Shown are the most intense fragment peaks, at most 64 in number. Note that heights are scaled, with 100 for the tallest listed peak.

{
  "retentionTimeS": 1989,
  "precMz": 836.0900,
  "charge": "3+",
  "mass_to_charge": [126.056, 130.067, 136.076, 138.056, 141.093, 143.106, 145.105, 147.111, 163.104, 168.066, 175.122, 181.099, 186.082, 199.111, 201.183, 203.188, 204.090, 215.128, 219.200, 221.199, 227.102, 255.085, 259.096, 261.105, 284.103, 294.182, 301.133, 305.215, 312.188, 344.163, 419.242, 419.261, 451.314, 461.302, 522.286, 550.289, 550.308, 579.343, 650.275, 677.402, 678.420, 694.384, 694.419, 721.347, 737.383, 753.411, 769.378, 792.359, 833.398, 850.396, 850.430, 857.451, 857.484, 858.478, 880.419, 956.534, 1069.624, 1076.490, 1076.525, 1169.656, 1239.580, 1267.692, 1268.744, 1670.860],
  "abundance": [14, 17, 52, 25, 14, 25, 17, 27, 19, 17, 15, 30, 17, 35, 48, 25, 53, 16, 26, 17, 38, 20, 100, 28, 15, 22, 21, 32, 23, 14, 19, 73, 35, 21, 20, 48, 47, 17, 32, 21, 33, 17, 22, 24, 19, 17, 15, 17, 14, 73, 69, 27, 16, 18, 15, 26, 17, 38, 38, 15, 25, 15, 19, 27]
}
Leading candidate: (itraq8)-NMWNPEYPTLVYK(itraq8)QD - confident, 99%
Theoretical neutral mass: 2505.2824 Da; Explained intensity: 24%; Backbone bonds with an ion: 8 of 14; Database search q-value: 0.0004; Neutral mass: 2505.248 Da; Order taken from the database: W3-N4, P5-E6, P8-T9, Y12-D15
Fragment assignments: [(857.451, "y4"), (956.534, "y5"), (1069.624, "y6"), (419.261, "b1"), (550.289, "b2"), (850.430, "b4"), (1076.525, "b6"), (1239.580, "b7"), (833.398, "b4-NH3"), (136.076, "imm Y"), (305.215, "tag ion")]

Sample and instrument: The sample originates from Arachis hypogaea. The sample: run type: fraction series; material: shell; extract: high-pH reversed-phase peptide fraction; itraq channels: mixed treatment conditions. The proteins were cleaved with trypsin. The experiment used TripleTOF 5600 as its mass spectrometer.